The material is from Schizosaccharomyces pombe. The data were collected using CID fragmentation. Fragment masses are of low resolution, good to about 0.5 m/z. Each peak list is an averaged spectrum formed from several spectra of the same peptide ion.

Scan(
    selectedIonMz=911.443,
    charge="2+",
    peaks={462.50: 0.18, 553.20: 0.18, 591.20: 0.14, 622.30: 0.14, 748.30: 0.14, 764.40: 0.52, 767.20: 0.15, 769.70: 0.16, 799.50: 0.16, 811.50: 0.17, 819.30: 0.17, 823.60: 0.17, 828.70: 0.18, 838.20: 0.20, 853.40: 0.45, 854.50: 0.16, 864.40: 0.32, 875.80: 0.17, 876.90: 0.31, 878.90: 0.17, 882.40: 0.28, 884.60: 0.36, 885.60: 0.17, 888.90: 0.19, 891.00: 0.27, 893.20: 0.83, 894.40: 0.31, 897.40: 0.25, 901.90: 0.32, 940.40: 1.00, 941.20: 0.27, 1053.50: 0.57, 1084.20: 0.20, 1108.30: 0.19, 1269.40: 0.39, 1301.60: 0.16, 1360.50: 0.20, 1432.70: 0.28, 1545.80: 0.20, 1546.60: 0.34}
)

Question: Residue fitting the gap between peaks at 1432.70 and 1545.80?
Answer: The gap is 113.10, which matches leucine or isoleucine (L/I), residue mass 113.08.

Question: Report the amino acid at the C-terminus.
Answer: K (lysine).

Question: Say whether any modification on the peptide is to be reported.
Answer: None.

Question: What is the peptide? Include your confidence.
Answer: IYLYSEISDFESVEK
Chance of being right: 0.99

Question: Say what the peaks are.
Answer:
y8: 940.40
y9: 1053.50
y7: 853.40
y11: 1269.40
b13: 1546.60
b7-H2O: 864.40
b7: 882.40
y12: 1432.70
b11: 1360.50
y13: 1545.80
b4: 553.20
y7 M+1: 854.50
y5: 591.20
b5-H2O: 622.30

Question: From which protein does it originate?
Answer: U4/U6 snRNA-associated-splicing factor prp24 (prp24, Q9USY2), residues 435 to 449.